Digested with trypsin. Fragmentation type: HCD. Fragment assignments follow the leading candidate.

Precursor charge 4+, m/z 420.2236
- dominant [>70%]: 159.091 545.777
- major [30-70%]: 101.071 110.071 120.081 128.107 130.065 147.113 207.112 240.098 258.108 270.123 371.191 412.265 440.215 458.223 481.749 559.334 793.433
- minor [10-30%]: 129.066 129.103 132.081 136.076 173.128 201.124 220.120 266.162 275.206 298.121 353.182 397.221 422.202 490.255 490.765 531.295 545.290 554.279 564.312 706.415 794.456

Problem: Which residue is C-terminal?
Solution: Lysine [K].

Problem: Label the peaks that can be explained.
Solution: 147.113: y1 +K, 275.206: y2 +K, 412.265: y3 +H, 559.334: y4 +F, 793.433: y6 +SF, 397.221: y6 2+, 490.255: y7 2+ +W, 554.279: y8 2+ +Q, 258.108: b2 +EQ, 371.191: b3 +L, 458.223: b4 +S, 129.103: y1-H2O, 481.749: y7-NH3 2+, 545.290: y8-H2O 2+, 545.777: y8-NH3 2+, 240.098: b2-H2O, 353.182: b3-H2O, 440.215: b4-H2O, 173.128: internal LS-CO, 201.124: internal LS, 266.162: internal HK, 101.071: immonium Q, 110.071: immonium H, 120.081: immonium F, 159.091: immonium W

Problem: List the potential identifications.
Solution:
* EQLSIQWSFFHKK [99%]

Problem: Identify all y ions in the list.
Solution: y1, y2, y3, y4, y6, y7 and y8.

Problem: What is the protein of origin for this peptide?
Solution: V-set and immunoglobulin domain-containing protein 1 (VSIG1, Q86XK7), residues 53 to 65.

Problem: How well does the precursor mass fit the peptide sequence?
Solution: Referenced to the computed m/z of 420.2241, the error is -1.3 ppm.

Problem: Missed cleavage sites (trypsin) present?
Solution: 1, located after K12.